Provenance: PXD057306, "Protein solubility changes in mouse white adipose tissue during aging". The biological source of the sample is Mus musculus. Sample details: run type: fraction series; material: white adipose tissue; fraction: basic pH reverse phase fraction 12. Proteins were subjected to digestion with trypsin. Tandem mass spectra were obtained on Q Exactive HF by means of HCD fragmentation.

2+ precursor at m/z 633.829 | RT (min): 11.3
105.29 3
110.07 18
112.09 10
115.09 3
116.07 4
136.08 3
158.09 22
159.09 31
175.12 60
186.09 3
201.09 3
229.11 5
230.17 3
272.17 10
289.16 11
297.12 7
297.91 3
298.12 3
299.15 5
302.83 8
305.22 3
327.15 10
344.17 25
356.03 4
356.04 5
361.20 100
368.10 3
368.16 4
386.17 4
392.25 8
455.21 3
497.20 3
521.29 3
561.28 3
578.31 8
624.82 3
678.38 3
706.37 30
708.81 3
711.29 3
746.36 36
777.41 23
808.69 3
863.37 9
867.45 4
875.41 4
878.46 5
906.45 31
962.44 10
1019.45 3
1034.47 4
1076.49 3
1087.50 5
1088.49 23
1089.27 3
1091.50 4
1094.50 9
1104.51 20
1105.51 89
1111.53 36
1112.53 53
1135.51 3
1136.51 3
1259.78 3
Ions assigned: 175.12 (y1); 361.20 (y2); 561.28 (y4); 746.36 (y6); 875.41 (y7); 392.25 (b1); 521.29 (b2); 578.31 (b3); 706.37 (b4); 777.41 (b5); 906.45 (b6); 158.09 (y1-NH3); 344.17 (y2-NH3); 678.38 (a4); 878.46 (a6); 624.82 (precursor-H2O++); 186.09 (int. GQ); 201.09 (int. AE); 386.17 (int. EGQA); 112.09 (imm R-NH3); 159.09 (imm W); 305.22 (intact tag)
Likeliest peptide: (tmtpro)-SEGQAEWR
Estimated confidence: 99%
Formula: C48[13C]7H84N14[15N]2O18; Share of listed intensity explained: 50%; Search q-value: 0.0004; Precursor neutral mass: 1265.643 Da